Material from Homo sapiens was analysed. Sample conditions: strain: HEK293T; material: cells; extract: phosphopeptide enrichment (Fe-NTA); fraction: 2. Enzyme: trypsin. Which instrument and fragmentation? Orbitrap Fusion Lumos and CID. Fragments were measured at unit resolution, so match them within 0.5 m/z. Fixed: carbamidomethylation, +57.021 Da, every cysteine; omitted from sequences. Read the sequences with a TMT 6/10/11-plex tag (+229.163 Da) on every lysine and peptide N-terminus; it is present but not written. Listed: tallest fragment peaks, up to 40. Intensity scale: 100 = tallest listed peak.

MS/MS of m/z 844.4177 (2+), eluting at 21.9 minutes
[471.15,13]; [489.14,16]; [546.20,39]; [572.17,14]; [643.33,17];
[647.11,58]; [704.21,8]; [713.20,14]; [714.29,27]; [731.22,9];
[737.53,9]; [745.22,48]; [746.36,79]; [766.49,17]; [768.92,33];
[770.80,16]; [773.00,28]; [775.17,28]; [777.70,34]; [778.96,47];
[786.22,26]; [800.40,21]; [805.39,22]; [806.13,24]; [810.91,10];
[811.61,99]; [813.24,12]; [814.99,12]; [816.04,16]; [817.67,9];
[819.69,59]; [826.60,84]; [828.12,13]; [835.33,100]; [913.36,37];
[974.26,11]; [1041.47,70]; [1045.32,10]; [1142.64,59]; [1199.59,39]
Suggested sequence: AVATAAQAQTGPEED (very high)
Modified residues: only the fixed ones | Formula: C67[13C]4H115N18[15N]O28 | Calculated monoisotopic mass: 1686.8263 Da | Error: -3.3 ppm | Backbone bonds with an ion: 8 of 14 | From protein: Treacle protein (TCOF1, Q13428) | Organism: Homo sapiens | Observed mass: 1686.821 Da | Specificity: one end was not made by the enzyme
Peaks accounted for:
| m/z | ion |
|---|---|
| 489.14 | y4 |
| 546.20 | y5 |
| 647.11 | y6 |
| 775.17 | y7 |
| 974.26 | y9 |
| 1045.32 | y10 |
| 471.15 | b3 |
| 572.17 | b4 |
| 643.33 | b5 |
| 714.29 | b6 |
| 913.36 | b8 |
| 1041.47 | b9 |
| 1142.64 | b10 |
| 1199.59 | b11 |
| 835.33 | precursor-H2O++ |